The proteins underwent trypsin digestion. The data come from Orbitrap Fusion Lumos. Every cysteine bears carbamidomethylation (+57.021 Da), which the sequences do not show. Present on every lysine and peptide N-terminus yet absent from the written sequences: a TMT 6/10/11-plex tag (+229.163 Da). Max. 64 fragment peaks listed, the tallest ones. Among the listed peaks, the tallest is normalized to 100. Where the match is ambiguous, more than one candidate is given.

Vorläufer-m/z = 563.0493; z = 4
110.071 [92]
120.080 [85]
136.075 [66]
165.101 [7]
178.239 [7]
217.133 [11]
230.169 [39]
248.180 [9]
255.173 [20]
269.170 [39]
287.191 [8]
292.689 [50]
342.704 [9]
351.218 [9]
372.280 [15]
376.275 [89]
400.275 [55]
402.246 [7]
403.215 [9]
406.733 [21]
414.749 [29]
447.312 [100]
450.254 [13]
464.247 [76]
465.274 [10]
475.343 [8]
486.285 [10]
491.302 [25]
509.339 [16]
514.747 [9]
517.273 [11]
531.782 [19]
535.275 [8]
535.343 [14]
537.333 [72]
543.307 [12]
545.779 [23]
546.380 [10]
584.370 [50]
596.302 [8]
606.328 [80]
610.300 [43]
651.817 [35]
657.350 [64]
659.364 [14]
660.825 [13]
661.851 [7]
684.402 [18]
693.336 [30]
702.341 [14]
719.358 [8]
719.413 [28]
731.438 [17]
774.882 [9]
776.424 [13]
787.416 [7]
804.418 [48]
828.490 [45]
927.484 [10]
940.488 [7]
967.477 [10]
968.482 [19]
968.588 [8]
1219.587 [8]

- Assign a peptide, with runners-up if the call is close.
  GIHFQDYETTPFHAK
Confidence in the match: very strong

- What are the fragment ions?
  447.312 -> y2, 110.071 -> imm. H, 376.275 -> y1, 120.080 -> imm. F, 464.247 -> b6++, 537.333 -> b3, 136.075 -> imm. Y, 400.275 -> b2, 292.689 -> y3++, 584.370 -> y3, 828.490 -> y5, 610.300 -> b8++, 269.170 -> b3++, 230.169 -> cleaved tag, 651.817 -> b9-H2O++, 414.749 -> y5++, 545.779 -> b7++, 406.733 -> b5++, 684.402 -> b4, 731.438 -> y4, 509.339 -> a3, 372.280 -> a2, 702.341 -> b10-H2O++, 660.825 -> b9++, 927.484 -> b6, 465.274 -> y6++, 774.882 -> y11-NH3++, 342.704 -> b4++, 719.358 -> y10++, 287.191 -> b1, 1219.587 -> b8, 661.851 -> y9++

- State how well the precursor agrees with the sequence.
  Calculation gives m/z 563.0493, hence an error of -0.1 ppm.

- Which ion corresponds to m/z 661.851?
  Ion y9++ is the peak at m/z 661.851: the last 9 residues (YETTPFHAK), charge 2+.

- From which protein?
  15-hydroxyprostaglandin dehydrogenase [NAD(+)] (HIBADH, A0ABI7WT88), residues 285 to 299.